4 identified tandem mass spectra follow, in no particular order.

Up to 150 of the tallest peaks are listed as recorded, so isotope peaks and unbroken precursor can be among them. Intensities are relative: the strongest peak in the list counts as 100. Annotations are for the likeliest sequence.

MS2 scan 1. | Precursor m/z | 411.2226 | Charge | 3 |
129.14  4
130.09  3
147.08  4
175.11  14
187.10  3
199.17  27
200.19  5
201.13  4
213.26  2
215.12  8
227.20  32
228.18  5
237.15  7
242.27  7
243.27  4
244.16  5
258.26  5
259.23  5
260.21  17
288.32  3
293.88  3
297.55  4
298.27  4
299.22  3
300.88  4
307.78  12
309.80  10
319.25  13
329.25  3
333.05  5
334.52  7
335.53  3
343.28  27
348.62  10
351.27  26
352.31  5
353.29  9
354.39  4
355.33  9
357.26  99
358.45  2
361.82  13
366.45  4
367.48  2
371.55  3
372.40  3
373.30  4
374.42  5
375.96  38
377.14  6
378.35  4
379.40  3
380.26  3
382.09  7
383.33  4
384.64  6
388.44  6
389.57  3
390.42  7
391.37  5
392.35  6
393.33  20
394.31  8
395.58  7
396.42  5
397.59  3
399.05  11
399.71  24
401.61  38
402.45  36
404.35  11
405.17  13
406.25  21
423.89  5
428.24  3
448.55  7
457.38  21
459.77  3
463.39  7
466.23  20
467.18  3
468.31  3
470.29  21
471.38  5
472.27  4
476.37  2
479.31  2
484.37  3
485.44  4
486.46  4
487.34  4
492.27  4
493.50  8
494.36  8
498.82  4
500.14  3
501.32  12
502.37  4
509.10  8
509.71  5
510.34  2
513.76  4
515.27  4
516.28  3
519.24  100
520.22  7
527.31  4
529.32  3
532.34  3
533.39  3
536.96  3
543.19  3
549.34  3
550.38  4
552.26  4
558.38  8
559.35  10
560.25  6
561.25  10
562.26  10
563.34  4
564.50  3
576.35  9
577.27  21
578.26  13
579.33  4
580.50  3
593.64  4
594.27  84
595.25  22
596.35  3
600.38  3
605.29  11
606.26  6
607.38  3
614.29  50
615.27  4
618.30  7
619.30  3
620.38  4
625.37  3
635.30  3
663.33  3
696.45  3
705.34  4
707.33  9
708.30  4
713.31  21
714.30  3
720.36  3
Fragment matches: y1 +K at 147.08, y3 +GD at 319.25, y4 +S at 406.25, y5 +L at 519.24, y5(2+) at 260.21, y6 +V at 618.30, y6(2+) at 309.80, b5 at 614.29, b5(2+) at 307.78, b6 +V at 713.31, b6(2+) at 357.26, b8(2+) +LS at 457.38, b3-H2O at 353.29, a3 at 343.28, y5 iso1 at 520.22, b5 iso1 at 615.27, y6 iso1 at 619.30, b6 iso1 at 714.30
Leading candidate: KELNEVLSGDK
Assignment confidence: confident, 99%
Mods: none
Error: +0.3 ppm
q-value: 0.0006

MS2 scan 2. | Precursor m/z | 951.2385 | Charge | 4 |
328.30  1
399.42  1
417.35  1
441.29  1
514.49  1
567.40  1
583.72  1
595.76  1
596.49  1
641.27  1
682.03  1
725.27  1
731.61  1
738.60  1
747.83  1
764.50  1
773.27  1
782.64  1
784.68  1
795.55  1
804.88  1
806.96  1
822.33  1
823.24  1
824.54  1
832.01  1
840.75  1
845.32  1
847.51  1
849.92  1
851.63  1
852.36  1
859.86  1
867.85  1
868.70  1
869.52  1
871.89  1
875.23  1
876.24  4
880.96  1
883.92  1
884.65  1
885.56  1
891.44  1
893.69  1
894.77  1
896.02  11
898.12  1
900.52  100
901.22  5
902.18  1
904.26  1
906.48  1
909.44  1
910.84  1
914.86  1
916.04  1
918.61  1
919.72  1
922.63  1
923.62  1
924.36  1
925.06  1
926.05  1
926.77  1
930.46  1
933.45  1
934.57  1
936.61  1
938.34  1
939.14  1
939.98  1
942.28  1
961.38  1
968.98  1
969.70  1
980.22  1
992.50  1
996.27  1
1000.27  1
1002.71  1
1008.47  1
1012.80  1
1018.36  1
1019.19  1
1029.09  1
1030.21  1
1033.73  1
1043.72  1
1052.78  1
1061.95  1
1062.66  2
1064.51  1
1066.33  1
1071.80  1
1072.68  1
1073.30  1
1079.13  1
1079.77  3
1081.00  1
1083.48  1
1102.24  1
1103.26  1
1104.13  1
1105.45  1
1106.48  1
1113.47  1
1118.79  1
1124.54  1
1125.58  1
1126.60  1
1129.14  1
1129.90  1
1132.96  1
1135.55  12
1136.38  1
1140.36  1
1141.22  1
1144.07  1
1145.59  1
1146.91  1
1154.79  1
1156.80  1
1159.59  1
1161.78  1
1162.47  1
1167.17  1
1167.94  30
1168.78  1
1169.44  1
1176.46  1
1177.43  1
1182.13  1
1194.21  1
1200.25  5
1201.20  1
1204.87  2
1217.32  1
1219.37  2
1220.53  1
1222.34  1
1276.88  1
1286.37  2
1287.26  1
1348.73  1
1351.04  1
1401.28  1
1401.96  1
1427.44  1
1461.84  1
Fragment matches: y24(3+) at 901.22, y31(3+) at 1135.55, y32(3+) +P at 1167.94, y33(3+) +P at 1200.25
Leading candidate: FGPPPAPSLHTEYGDLSVTVELVDDVKDAIQHINK
Assignment confidence: fairly confident, 90%
Mods: none
Error: -0.3 ppm
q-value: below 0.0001

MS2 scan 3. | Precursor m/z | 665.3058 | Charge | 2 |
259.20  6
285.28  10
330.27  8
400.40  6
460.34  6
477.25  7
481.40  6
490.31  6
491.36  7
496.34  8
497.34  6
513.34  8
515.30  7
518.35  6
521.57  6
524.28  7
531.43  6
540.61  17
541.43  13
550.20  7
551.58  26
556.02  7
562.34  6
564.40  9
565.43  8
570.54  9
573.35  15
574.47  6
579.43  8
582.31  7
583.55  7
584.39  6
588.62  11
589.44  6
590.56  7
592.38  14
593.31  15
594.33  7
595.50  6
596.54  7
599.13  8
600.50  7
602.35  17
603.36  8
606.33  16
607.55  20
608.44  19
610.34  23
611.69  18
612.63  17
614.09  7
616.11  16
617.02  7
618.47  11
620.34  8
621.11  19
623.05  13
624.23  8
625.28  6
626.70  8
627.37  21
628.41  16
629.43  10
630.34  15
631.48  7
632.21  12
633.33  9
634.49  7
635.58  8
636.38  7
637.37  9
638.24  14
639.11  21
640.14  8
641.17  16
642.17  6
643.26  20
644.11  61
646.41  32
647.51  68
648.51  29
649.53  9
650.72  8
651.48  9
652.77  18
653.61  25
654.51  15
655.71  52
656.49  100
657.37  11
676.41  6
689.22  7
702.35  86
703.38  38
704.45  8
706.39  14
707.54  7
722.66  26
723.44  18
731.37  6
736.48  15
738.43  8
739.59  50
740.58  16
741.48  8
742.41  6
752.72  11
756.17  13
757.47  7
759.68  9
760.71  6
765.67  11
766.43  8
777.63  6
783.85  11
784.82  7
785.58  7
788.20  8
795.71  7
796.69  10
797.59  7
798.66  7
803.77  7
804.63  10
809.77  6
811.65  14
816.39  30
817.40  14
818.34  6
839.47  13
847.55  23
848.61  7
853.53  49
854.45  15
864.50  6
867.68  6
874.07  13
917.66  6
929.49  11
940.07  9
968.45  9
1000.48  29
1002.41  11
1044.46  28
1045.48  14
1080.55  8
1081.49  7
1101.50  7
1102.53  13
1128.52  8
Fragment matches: y4 at 491.36, y5 +T at 592.38, y6 +N at 706.39, y7 +F at 853.53, y8 +F at 1000.48, y10 +GA at 1128.52, b3 +NSG at 259.20, b4 +A at 330.27, b5 +F at 477.25, b7 +FN at 738.43, b8 +T at 839.47, b9 +E at 968.45, b6-H2O at 606.33, prec-H2O(2+) at 656.49, y6 iso1 at 707.54, y7 iso1 at 854.45
Leading candidate: NSGAFFNTENTK
Assignment confidence: fairly confident, 90%
Mods: none
Error: -2.0 ppm
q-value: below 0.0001

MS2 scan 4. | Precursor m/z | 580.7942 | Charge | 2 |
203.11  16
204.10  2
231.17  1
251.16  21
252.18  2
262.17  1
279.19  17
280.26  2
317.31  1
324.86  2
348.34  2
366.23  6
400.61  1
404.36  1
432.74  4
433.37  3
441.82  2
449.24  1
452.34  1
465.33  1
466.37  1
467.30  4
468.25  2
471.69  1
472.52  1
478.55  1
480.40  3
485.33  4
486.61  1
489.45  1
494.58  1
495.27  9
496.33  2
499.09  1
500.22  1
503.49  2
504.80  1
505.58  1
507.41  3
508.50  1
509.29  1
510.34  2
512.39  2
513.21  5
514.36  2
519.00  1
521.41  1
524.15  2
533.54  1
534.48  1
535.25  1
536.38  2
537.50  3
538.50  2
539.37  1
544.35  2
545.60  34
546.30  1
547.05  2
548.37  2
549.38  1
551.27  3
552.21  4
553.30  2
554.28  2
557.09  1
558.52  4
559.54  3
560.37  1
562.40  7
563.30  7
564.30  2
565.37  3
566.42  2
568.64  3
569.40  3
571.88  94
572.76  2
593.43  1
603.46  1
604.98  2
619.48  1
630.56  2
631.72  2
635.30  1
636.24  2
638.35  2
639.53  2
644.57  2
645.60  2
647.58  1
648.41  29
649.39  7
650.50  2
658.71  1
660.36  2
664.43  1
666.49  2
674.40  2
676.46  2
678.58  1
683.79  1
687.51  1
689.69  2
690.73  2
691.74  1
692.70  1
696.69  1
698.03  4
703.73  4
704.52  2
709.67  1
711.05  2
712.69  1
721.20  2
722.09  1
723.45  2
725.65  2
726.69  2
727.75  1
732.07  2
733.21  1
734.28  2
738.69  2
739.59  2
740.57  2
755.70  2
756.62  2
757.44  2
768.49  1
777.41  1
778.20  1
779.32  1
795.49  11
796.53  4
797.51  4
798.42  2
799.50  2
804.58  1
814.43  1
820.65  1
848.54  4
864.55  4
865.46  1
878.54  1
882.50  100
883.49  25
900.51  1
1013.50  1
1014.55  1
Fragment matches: y5 at 551.27, y6 +P at 648.41, y7 +F at 795.49, y8 +S at 882.50, y9(2+) +M at 507.41, b2 +FM at 279.19, b3 +S at 366.23, b4 +F at 513.21, y8-H2O at 864.55, b4-H2O at 495.27, a2 at 251.16, a4 at 485.33, prec-H2O(2+) at 571.88, b4-H2O iso1 at 496.33, y6 iso1 at 649.39, y7 iso1 at 796.53, y8-H2O iso1 at 865.46, y8 iso1 at 883.49
Leading candidate: FMSFPFSLGK
Assignment confidence: confident, 99%
Mods: none
Error: +0.2 ppm
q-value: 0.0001

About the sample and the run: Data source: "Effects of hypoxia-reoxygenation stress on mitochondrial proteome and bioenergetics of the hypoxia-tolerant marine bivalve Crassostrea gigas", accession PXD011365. Material from Magallana gigas was analysed. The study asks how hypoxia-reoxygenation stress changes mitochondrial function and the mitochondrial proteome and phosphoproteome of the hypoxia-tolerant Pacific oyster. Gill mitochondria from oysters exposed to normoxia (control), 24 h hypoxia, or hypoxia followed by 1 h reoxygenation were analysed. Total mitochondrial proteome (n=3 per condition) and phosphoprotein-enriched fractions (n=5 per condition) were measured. Protein cleavage by trypsin. The fragment scans are low resolution (about ±0.5 m/z).